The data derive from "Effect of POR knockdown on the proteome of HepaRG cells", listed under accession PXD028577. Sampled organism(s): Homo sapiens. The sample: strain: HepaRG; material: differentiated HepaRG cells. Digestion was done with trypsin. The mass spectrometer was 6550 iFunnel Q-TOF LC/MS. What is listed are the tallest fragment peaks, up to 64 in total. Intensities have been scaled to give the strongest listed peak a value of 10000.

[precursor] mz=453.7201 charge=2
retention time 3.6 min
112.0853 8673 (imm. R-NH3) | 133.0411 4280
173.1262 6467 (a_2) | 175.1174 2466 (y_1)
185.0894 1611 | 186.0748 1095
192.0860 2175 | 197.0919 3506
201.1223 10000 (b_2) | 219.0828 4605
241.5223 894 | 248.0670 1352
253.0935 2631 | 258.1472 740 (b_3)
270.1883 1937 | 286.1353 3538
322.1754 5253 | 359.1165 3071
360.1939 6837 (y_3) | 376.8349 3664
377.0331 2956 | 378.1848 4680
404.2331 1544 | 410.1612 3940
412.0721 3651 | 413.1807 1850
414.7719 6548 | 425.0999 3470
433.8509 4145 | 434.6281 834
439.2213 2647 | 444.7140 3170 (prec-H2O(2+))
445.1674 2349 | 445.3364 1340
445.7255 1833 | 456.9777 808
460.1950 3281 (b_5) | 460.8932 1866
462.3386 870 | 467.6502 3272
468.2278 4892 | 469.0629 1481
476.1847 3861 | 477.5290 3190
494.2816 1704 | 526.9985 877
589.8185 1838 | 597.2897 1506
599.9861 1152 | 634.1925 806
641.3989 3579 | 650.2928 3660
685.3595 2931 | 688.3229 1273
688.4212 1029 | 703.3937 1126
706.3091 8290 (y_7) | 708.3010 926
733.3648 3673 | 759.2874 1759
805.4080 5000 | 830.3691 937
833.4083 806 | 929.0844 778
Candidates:
#1 SIGSDSQGR	90%
PTMs: none
Molecular formula: C34H59N13O16
Calculated mass: 905.4203 Da
Mass error: +5.9 ppm
Bonds covered: 5 of 8
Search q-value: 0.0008
Protein: Pericentriolar material 1 protein (PCM1, Q15154)
Species: Homo sapiens
Stretches of unproven order: S1-I2, S4-D5, Q7-G8